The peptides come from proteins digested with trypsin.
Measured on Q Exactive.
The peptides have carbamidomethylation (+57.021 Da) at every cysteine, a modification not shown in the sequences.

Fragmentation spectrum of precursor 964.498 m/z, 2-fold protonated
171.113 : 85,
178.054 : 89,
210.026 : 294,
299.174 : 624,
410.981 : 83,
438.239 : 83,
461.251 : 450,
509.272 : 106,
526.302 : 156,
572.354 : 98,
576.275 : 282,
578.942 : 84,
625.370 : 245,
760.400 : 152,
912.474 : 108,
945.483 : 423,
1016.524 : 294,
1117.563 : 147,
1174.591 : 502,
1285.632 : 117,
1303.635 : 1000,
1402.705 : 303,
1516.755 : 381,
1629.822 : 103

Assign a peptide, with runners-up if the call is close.
VAQLNVEGTAGQAIDSGAAR (confidence 99%)

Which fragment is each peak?
b2	171.113
b3	299.174
y5	461.251
b5-17	509.272
b5	526.302
y6	576.275
b6	625.370
y8	760.400
b9	912.474
y10	945.483
y11	1016.524
y12	1117.563
y13	1174.591
y14-18	1285.632
y14	1303.635
y15	1402.705
y16	1516.755
y17	1629.822

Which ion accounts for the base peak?
Identity of m/z 1303.635: y14 - the last 14 residues (EGTAGQAIDSGAAR), charge 1+.